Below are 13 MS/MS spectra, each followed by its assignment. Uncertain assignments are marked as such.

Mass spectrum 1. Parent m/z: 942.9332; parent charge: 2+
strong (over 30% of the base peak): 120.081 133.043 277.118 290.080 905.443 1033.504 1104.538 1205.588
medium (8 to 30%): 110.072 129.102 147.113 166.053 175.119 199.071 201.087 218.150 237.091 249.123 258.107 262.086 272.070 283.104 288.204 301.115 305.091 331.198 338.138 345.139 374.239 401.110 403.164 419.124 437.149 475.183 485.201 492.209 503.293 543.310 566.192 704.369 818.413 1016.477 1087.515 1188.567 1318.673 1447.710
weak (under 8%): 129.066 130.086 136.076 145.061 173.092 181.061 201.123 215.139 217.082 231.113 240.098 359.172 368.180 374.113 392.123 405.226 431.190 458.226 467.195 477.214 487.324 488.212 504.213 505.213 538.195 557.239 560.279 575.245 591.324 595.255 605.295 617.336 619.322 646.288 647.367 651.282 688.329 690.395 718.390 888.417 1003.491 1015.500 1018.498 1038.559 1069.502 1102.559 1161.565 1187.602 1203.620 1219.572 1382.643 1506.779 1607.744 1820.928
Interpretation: FEC(+57.02)EITAQSNSNNTLR at M+1
Match confidence: 99%
Fragment ions:
120.081  Imm-F
133.043  Imm-C(cam)
173.092  int(TA)
175.119  y1
215.139  int(IT)
249.123  a2
262.086  int(EC(+57.02)-CO)
272.070  int(EC(+57.02)-H2O)
277.118  b2
288.204  y2
290.080  int(EC(+57.02))
401.110  int(EC(+57.02)E-H2O)
403.164  int(C(+57.02)EI)
419.124  int(EC(+57.02)E)
437.149  b3
503.293  y4
504.213  int(C(+57.02)EIT)
505.213  int(C(+57.02)EIT) isotope
538.195  a4
566.192  b4
617.336  y5
704.369  y6
818.413  y7
888.417  y8-NH3
905.443  y8
1015.500  y9-H2O
1016.477  y9-NH3
1033.504  y9
1087.515  y10-NH3
1104.538  y10
1188.567  y11-NH3
1205.588  y11
1318.673  y12
1447.710  y13
1607.744  y14

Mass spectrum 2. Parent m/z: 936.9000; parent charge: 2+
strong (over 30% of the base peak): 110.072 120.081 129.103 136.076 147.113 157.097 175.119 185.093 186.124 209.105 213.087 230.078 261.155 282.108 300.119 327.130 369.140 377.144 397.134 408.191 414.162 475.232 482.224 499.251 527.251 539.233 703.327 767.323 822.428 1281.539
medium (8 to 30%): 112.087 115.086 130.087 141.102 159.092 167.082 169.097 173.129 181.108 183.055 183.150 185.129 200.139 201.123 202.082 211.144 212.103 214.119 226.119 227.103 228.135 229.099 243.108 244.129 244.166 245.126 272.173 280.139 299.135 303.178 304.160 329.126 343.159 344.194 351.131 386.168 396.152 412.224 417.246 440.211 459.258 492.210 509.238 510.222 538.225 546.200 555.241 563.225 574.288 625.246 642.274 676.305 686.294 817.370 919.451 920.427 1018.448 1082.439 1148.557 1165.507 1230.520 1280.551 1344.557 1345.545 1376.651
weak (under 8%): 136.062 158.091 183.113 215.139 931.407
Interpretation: SPDNIDFSNNPMMM(+15.99)NK at M+2
Match confidence: 90%
Close rivals: SPDNIDFSNNPMM(+15.99)MNK at M+2 - 5%
Same sequence; the site is what is uncertain.
Fragment ions, assuming the first:
120.081  Imm-F
129.103  y1-H2O
130.087  y1-NH3
147.113  y1
157.097  a2
167.082  b2-H2O
185.093  b2
244.129  y2-NH3
261.155  y2
282.108  b3-H2O
300.119  b3
327.130  int(PDN)
343.159  int(DNI)
344.194  y3-CH4SO
386.168  a4
396.152  b4-H2O
397.134  b4-NH3
408.191  y3
414.162  b4
440.211  int(PDNI)
475.232  y4-CH4SO
499.251  a5
509.238  b5-H2O
510.222  b5-NH3
527.251  b5
539.233  y4
555.241  int(PDNID)
625.246  b6-NH3
642.274  b6
703.327  y6-CH4SO
767.323  y6
817.370  y7-CH4SO
931.407  y8-CH4SO
1018.448  y9-CH4SO
1082.439  y9
1165.507  y10-CH4SO

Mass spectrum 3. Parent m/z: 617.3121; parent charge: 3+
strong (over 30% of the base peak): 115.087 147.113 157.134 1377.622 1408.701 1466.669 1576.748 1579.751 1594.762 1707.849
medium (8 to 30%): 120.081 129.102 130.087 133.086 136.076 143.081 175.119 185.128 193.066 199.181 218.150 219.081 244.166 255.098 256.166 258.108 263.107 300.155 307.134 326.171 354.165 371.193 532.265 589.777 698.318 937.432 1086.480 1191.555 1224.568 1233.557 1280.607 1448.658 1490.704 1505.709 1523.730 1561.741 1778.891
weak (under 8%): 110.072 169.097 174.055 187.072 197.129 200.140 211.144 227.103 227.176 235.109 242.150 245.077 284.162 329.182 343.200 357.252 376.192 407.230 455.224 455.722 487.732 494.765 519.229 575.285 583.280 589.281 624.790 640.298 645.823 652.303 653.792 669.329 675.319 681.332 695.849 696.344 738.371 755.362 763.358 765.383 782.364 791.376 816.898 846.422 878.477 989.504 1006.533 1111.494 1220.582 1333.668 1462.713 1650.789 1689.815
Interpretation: AAIADAIIALVEENAEAK and a calcium ion in place of two protons (+37.947 Da), position not fixed by the fragments
Match confidence: 90%
Fragment ions:
115.087  a2
129.102  y1-H2O
130.087  y1-NH3
143.081  b2
147.113  y1
200.140  y2-H2O
218.150  y2
256.166  b3
258.108  int(ADA)
300.155  int(IAD)
329.182  y3-H2O
371.193  int(AIAD)
669.329  y12++
695.849  y13-H2O++
696.344  y13-NH3++
1111.494  y10
1224.568  y11
1408.701  y13
1505.709  y14-H2O
1523.730  y14
1576.748  y15-H2O
1594.762  y15
1707.849  y16
1778.891  y17

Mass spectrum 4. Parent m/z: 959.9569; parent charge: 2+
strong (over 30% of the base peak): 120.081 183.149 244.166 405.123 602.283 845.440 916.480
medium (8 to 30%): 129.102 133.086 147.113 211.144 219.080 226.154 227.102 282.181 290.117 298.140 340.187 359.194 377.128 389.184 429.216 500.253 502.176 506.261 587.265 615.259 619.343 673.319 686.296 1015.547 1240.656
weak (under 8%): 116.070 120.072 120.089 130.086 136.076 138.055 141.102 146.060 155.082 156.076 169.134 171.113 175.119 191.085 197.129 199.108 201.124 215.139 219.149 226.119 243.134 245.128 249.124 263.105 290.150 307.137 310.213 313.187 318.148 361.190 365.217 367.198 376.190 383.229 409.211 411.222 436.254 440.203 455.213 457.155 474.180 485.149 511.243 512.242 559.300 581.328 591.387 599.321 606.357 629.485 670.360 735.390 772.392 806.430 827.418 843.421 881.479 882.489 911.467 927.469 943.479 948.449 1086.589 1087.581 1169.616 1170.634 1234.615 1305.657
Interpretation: C(+57.02)N(-17.03)FPIAM(+15.99)AVAPELFDPK
Match confidence: 75%
Fragment ions:
120.081  Imm-F
129.102  y1-H2O
130.086  y1-NH3
147.113  y1
171.113  int(AV)
183.149  int(PI-CO)
191.085  int(AM(+15.99)-CO)
199.108  int(PE-CO)
211.144  int(PI)
215.139  int(EL-CO)
219.080  int(AM(+15.99))
226.154  y2-H2O
227.102  int(PE)
243.134  int(EL)
244.166  y2
245.128  int(FP)
263.105  int(FD)
282.181  int(PIA)
290.117  int(AM(+15.99)A)
298.140  int(APE)
318.148  int(M(+15.99)AV)
340.187  int(PEL)
359.194  y3
376.190  int(LFD)
377.128  a3
389.184  int(AM(+15.99)AV)
405.123  b3
411.222  int(APEL)
429.216  int(PIAM(+15.99))
474.180  a4
485.149  b4-NH3
500.253  int(PIAM(+15.99)A)
502.176  b4
506.261  y4
587.265  a5
599.321  int(PIAM(+15.99)AV)
602.283  int(PELFD)
615.259  b5
619.343  y5
686.296  b6
845.440  y7
916.480  y8
1015.547  y9
1086.589  y10
1169.616  y11-CH4SO
1240.656  y12-CH4SO

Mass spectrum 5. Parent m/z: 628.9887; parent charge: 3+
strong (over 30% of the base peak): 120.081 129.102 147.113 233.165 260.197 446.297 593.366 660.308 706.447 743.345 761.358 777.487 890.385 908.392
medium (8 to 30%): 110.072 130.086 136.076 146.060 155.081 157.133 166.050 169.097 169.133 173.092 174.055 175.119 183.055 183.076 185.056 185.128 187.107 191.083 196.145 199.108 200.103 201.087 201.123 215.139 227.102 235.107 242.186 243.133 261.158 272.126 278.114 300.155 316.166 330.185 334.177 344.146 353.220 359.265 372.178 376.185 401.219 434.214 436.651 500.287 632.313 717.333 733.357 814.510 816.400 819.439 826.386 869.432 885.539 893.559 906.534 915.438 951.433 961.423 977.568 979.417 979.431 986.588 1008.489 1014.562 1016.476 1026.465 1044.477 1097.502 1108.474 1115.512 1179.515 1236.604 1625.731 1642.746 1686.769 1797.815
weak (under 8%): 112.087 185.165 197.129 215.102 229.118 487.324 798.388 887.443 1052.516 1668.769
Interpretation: SW(+3.99)RPETM(+15.99)AEAIFSVLK
Match confidence: 90%
Fragment ions:
112.087  Imm-R-NH3
120.081  Imm-F
129.102  y1-H2O
130.086  y1-NH3
147.113  y1
157.133  int(AI-CO)
169.097  int(SV-H2O)
173.092  int(AE-CO)
183.076  int(AE-H2O)
185.128  int(AI)
187.107  int(SV)
199.108  int(PE-CO)
201.087  int(AE)
215.139  y4-NH3++
227.102  int(PE)
233.165  int(IF-CO)
235.107  int(FS)
242.186  y2-H2O
260.197  y2
261.158  int(IF)
272.126  int(AEA)
278.114  b2
316.166  int(FSV-H2O)
334.177  int(FSV)
359.265  y3
372.178  b6-H2O++
434.214  b3
446.297  y4
593.366  y5
632.313  a5
660.308  b5
706.447  y6
743.345  b6-H2O
761.358  b6
777.487  y7
890.385  b7-H2O
906.534  y8
908.392  b7
915.438  b8-CH4SO
951.433  a8
961.423  b8-H2O
977.568  y9
979.431  b8
1044.477  b9-CH4SO
1108.474  b9
1115.512  b10-CH4SO
1179.515  b10

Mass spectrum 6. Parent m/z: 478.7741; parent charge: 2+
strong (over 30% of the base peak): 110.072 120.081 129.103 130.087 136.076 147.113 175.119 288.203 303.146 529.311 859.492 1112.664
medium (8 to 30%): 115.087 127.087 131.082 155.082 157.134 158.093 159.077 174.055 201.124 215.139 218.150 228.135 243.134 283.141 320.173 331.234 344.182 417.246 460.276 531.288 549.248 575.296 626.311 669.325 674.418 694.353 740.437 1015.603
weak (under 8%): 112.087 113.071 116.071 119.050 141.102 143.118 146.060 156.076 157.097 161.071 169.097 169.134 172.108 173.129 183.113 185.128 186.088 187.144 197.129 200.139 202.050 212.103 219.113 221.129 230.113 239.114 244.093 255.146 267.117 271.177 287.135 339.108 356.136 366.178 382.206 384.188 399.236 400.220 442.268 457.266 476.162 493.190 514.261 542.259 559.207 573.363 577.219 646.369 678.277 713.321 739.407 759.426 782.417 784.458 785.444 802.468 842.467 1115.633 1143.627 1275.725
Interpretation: PGQTLELAK
Match confidence: 99%
Fragment ions:
127.087  a2
129.103  y1-H2O
130.087  y1-NH3
147.113  y1
155.082  b2
200.139  y2-H2O
201.124  y2-NH3
218.150  y2
255.146  a3
283.141  b3
287.135  int(GQT)
331.234  y3
344.182  int(TLE)
366.178  b4-H2O
384.188  b4
400.220  int(GQTL)
442.268  y4-H2O
457.266  int(TLEL)
460.276  y4
573.363  y5
626.311  b6
784.458  y7-H2O
785.444  y7-NH3
802.468  y7
842.467  y8-NH3
859.492  y8

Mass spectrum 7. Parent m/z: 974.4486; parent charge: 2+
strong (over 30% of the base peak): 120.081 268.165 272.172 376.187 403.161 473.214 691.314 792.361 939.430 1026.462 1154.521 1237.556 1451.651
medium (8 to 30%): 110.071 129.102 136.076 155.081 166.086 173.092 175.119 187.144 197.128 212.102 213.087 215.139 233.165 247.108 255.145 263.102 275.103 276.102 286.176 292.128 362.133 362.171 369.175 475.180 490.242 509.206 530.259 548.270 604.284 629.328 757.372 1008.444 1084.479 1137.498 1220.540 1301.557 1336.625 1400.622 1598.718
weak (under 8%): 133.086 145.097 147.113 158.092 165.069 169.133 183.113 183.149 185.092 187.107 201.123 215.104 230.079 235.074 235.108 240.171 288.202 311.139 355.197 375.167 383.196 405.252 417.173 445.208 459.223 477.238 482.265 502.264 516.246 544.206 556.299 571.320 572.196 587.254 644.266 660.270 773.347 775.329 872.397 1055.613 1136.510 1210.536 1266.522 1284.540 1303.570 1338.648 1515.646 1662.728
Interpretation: ATIFDVM(+15.99)QSFTSNW(+31.99)PR
Match confidence: 90%
Fragment ions:
120.081  Imm-F
145.097  a2
155.081  b2-H2O
158.092  y1-NH3
173.092  b2
175.119  y1
187.107  int(DV-CO)
187.144  int(TI-CO)
197.128  int(TI-H2O)
215.104  int(DV)
215.139  int(TI)
235.108  int(SF)
255.145  y2-NH3
263.102  int(FD)
268.165  b3-H2O
272.172  y2
276.102  int(M(+15.99)Q)
286.176  b3
362.171  int(FDV)
375.167  int(VM(+15.99)Q)
376.187  int(IFD)
473.214  y3-NH3
490.242  y3
509.206  int(FDVM(+15.99))
530.259  b5-H2O
548.270  b5
587.254  y4-NH3
604.284  y4
629.328  b6-H2O
691.314  y5
775.329  y6-NH3
792.361  y6
939.430  y7
1008.444  y8-H2O
1026.462  y8
1136.510  y9-H2O
1137.498  y9-NH3
1154.521  y9
1237.556  y10-CH4SO
1284.540  y10-NH3
1301.557  y10
1336.625  y11-CH4SO
1400.622  y11
1451.651  y12-CH4SO
1515.646  y12
1598.718  y13-CH4SO
1662.728  y13

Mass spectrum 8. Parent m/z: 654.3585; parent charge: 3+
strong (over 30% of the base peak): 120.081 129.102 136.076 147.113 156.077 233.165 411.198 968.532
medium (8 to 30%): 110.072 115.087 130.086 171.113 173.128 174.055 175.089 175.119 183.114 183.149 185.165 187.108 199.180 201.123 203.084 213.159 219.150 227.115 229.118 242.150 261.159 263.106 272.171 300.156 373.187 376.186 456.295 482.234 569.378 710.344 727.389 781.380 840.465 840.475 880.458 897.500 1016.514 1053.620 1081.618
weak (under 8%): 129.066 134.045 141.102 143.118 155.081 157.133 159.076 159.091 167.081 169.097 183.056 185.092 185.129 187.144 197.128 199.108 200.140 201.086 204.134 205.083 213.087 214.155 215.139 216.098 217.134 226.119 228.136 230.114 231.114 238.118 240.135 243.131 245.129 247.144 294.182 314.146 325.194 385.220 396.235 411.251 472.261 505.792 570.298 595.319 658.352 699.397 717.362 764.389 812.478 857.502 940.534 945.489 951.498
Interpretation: APARPSFLQLVADLAPSAH
Match confidence: 99%
Fragment ions:
110.072  Imm-H
120.081  Imm-F
141.102  a2
156.077  y1
169.097  b2
227.115  y2
240.135  b3
247.144  b5++
300.156  int(ADL)
314.146  y3
396.235  b4
411.198  y4
482.234  y5
595.319  y6
699.397  a7
710.344  y7
727.389  b7
781.380  y8
812.478  a8
840.475  b8
880.458  y9
940.534  a9
951.498  b9-NH3
968.532  b9
1053.620  a10
1081.618  b10

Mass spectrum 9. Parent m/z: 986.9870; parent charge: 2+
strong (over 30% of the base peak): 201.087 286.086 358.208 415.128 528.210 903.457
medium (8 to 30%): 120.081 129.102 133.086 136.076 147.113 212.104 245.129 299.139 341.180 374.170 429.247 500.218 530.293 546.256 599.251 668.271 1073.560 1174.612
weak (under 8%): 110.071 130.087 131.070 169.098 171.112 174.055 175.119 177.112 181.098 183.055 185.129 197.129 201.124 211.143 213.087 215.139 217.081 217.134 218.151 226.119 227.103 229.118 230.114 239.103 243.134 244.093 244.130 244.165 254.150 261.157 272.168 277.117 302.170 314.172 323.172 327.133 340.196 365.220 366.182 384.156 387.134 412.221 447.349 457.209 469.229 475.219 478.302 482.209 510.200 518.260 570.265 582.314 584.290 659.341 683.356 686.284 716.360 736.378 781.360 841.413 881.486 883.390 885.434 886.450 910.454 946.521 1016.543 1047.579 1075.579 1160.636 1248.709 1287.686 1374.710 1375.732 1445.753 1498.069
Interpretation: C(+39.99)AAEIASLTGIPFETAPNK
Match confidence: 35%
Close rivals: C(+39.99)AAEIASITGIPFETAPNK - 35%
These differ only by I and L, which have the same mass.
Fragment ions, assuming the first:
120.081  Imm-F
129.102  y1-H2O
130.087  y1-NH3
147.113  y1
169.098  int(AP)
171.112  int(GI)
185.129  int(IA)
197.129  int(LT-H2O)
201.087  int(AE)
201.124  int(SL)
211.143  int(IP)
212.104  int(PN)
215.139  int(LT)
217.134  int(PF-CO)
243.134  int(EI)
244.130  y2-NH3
245.129  int(PF)
261.157  y2
277.117  int(FE)
286.086  b3
302.170  int(SLT)
314.172  int(AEI)
340.196  y3-H2O
341.180  y3-NH3
358.208  y3
374.170  int(PFE)
387.134  a4
412.221  y4-NH3
415.128  b4
429.247  y4
475.219  int(PFET)
500.218  a5
510.200  b5-H2O
528.210  b5
530.293  y5
546.256  int(PFETA)
599.251  b6
659.341  y6
668.271  b7-H2O
686.284  b7
781.360  b8-H2O
885.434  y8-H2O
903.457  y8
1016.543  y9
1073.560  y10
1174.612  y11
1287.686  y12
1374.710  y13
1445.753  y14

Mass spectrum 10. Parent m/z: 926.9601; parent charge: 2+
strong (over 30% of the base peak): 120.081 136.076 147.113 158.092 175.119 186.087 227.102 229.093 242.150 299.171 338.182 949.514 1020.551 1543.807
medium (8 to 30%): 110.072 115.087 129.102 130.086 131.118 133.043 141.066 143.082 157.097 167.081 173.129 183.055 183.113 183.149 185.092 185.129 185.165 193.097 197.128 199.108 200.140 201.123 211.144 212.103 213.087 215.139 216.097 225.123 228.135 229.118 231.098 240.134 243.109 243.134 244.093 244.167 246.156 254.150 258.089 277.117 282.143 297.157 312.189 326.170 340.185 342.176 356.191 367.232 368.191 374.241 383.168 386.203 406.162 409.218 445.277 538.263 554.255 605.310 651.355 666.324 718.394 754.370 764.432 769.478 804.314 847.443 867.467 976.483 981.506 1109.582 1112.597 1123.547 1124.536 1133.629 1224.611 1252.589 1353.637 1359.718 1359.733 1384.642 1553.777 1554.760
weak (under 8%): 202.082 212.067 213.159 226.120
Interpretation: NAISLTEFEELC(+57.02)ANLK at M+1
Match confidence: 90%
Fragment ions:
120.081  Imm-F
129.102  y1-H2O
130.086  y1-NH3
133.043  Imm-C(cam)
147.113  y1
158.092  a2
186.087  b2
282.143  b3-NH3
299.171  b3
368.191  b4-H2O
374.241  y3
386.203  b4
406.162  int(EFE)
445.277  y4
605.310  y5
718.394  y6
847.443  y7
976.483  y8
1123.547  y9
1252.589  y10
1353.637  y11

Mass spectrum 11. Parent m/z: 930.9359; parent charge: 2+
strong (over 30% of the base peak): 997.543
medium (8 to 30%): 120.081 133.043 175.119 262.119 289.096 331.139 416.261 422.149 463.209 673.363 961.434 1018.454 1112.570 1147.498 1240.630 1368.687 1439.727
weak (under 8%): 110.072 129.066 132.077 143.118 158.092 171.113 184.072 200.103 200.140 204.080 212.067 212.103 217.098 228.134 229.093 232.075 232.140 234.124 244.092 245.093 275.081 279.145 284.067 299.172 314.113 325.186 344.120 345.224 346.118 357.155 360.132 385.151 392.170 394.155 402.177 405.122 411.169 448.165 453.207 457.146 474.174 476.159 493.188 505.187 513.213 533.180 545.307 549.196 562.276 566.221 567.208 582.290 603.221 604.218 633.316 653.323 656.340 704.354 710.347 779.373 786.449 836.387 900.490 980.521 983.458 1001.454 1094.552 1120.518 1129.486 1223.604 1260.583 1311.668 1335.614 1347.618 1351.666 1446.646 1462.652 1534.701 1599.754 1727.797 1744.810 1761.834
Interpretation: FNC(+57.02)AGAQDPNIQEAGIR
Match confidence: 99%
Fragment ions:
120.081  Imm-F
129.066  int(AG)
133.043  Imm-C(cam)
143.118  int(GI-CO)
158.092  y1-NH3
171.113  int(GI)
175.119  y1
200.103  int(AQ)
200.140  int(NI-CO)
204.080  int(C(+57.02)A-CO)
212.103  int(PN)
228.134  int(NI)
232.075  int(C(+57.02)A)
234.124  a2
244.092  int(QD)
245.093  b2-NH3
262.119  b2
275.081  int(NC(+57.02))
289.096  int(C(+57.02)AG)
325.186  int(PNI)
345.224  y3
346.118  int(NC(+57.02)A)
360.132  int(C(+57.02)AGA)
394.155  a3
405.122  b3-NH3
416.261  y4
422.149  b3
476.159  b4-NH3
493.188  b4
533.180  b5-NH3
545.307  y5
582.290  int(PNIQE)
604.218  b6-NH3
653.323  int(PNIQEA)
656.340  y12++
673.363  y6
786.449  y7
900.490  y8
980.521  y9-NH3
997.543  y9
1094.552  y10-H2O
1112.570  y10
1223.604  y11-NH3
1240.630  y11
1311.668  y12
1351.666  y13-NH3
1368.687  y13
1439.727  y14
1599.754  y15

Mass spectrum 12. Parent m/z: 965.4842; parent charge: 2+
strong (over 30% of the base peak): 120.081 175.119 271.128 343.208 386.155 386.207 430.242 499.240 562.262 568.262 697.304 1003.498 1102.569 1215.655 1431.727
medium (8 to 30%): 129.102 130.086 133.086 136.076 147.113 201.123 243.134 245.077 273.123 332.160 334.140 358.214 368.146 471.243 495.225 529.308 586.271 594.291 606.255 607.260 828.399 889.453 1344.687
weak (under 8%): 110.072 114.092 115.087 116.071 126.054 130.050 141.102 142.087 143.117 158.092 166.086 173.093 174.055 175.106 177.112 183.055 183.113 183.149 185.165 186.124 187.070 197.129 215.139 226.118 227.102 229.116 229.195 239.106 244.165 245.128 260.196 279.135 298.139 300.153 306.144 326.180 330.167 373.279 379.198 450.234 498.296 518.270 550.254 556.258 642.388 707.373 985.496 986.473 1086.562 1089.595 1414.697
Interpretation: (+27.99)-LEDISELVNSC(+57.02)LVSPAR
Match confidence: 85%
Fragment ions:
114.092  a1
142.087  b1
158.092  y1-NH3
175.119  y1
183.113  int(IS-H2O)
201.123  int(IS)
229.116  int(DI)
243.134  a2
245.077  int(ED)
271.128  b2
326.180  y3-NH3
330.167  int(ISE)
343.208  y3
368.146  b3-H2O
386.155  b3
430.242  y4
471.243  a4
499.240  b4
529.308  y5
568.262  b5-H2O
586.271  b5
642.388  y6
697.304  b6-H2O
828.399  b7
889.453  y8
985.496  y9-H2O
986.473  y9-NH3
1003.498  y9
1102.569  y10
1215.655  y11
1344.687  y12
1414.697  y13-NH3
1431.727  y13

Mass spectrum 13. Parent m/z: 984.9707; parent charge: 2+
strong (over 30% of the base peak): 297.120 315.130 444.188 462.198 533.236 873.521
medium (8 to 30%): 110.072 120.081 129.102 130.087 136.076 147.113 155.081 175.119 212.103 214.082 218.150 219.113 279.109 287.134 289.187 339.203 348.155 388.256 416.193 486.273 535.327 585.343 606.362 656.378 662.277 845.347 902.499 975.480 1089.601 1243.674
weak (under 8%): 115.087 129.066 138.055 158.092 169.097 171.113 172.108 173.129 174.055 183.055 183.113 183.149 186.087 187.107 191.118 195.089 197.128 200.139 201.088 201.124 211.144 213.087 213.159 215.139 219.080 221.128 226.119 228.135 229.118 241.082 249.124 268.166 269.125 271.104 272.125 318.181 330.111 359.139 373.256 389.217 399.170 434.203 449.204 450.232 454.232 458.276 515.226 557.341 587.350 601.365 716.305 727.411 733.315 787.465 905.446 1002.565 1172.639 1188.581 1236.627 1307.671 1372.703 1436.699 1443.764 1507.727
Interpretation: (+27.99)-GQTFAEAM(+15.99)SEPGLAFVAAK
Match confidence: 90%
Fragment ions:
120.081  Imm-F
129.102  y1-H2O
130.087  y1-NH3
147.113  y1
155.081  int(PG)
171.113  int(GL)
186.087  a2
191.118  int(FA-CO)
200.139  y2-H2O
201.088  int(AE)
201.124  y2-NH3
214.082  b2
218.150  y2
219.080  int(AM(+15.99))
219.113  int(FA)
221.128  int(TF-CO)
249.124  int(TF)
268.166  int(PGL)
272.125  int(AEA)
287.134  a3
289.187  y3
297.120  b3-H2O
315.130  b3
318.181  int(AFV)
339.203  int(PGLA)
348.155  int(FAE)
388.256  y4
389.217  int(GLAF)
434.203  a4
444.188  b4-H2O
449.204  int(TFAE)
462.198  b4
486.273  int(PGLAF)
515.226  b5-H2O
533.236  b5
535.327  y5
585.343  int(PGLAFV)
606.362  y6
662.277  b6
733.315  b7
873.521  y9
1002.565  y10
1089.601  y11
1172.639  y12-CH4SO
1236.627  y12
1243.674  y13-CH4SO
1307.671  y13
1372.703  y14-CH4SO
1436.699  y14

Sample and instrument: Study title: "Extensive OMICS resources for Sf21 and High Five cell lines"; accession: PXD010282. Species in the dataset: Spodoptera frugiperda and Trichoplusia ni. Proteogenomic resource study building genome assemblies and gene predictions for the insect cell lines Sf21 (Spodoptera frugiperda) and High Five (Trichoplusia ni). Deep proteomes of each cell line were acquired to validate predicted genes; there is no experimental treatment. Proteins were proteolysed with trypsin. The peak lists were processed by MaxQuant, which moves fragments of known charge to their 1+ m/z.